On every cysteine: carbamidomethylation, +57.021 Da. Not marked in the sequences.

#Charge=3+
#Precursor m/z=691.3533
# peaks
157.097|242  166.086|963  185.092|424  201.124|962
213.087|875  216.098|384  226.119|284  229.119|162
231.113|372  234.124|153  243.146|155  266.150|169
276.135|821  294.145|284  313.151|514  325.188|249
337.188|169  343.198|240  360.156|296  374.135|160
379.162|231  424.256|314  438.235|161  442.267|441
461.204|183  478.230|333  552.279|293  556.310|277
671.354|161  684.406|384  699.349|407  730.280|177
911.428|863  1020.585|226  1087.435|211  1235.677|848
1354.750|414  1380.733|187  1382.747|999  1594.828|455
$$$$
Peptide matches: {"VDKVNKPPAATNFPDPSQF": 0.99}
Modified residues: none
Elemental formula: C94H142N24O29
From protein: PDZ GRASP-type domain-containing protein (CELE_Y42H9AR.1, Q9N3Y1)
Position in protein: 231-249
Precursor neutral mass: 2071.038 Da
Peak identities:
- PS-CO internal, 157.097
- y1, 166.086
- PS internal, 185.092
- PD internal, 213.087
- TN internal, 216.098
- NK internal, 243.146
- PPA internal, 266.150
- y2-H2O, 276.135
- y2, 294.145
- PSQ internal, 313.151
- b3-H2O, 325.188
- PPAA internal, 337.188
- b3, 343.198
- FPD internal, 360.156
- b4-H2O, 424.256
- PPAAT internal, 438.235
- b4, 442.267
- y4-NH3, 461.204
- y4, 478.230
- PPAATN internal, 552.279
- b5, 556.310
- b6, 684.406
- b10, 1020.585
- b12, 1235.677
- a13, 1354.750
- b13, 1382.747
- b15, 1594.828

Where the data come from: Sampled organism(s): Caenorhabditis elegans. Conditions of this sample: strain: syp-4::ha(ie29); gfp::cosa-1(meIs8); genotype: HA-tagged SYP-4, GFP-tagged COSA-1; material: meiotic nuclei from germline; time: young adult (48 hours after L1); medium: peptone-enriched nematode growth medium with E. coli OP50; treatment: bait: anti-HA antibody (SYP-4::HA); extract: anti-HA immunoprecipitation, in-gel digestion. The digesting enzyme was chymotrypsin.